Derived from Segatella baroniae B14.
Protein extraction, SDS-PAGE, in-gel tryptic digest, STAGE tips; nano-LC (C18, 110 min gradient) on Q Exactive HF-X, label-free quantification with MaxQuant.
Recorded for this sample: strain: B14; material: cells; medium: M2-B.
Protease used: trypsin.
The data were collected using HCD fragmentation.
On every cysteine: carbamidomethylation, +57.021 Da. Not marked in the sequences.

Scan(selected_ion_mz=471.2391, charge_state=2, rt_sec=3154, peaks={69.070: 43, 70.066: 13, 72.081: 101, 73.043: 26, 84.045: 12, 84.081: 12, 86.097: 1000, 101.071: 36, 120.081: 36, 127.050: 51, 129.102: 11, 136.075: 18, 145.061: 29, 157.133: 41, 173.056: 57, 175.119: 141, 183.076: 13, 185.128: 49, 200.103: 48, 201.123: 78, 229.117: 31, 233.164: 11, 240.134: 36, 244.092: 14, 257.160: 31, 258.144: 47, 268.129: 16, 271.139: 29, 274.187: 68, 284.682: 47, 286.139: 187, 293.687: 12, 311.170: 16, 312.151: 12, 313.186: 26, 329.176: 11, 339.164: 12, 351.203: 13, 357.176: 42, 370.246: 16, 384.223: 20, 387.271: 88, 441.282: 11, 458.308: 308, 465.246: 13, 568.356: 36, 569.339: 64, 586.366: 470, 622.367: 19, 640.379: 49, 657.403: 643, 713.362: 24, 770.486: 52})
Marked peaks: 351.203 is y3+ +FGK, 465.246 is y4+ +N, 713.362 is y6+ +TF, 229.117 is b2+ +VE, 129.102 is y1-H2O+, 312.151 is b3-H2O+, 201.123 is a2+, 72.081 is immonium V, 84.045 is immonium E-H2O, 84.081 is immonium K-NH3, 120.081 is immonium F
Ranking:
1. VETFNFGK (prob. 90%)
Monoisotopic mass: 940.4654 Da
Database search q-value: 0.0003
Likely co-fragmented peptide: GDIAQALVR [z=2] - 173.056 is b2+, 175.119 is y1+, 274.187 is y2+, 286.139 is b3+, 357.176 is b4+, 387.271 is y3+, 458.308 is y4+, 586.366 is y5+, 657.403 is y6+, 770.486 is y7+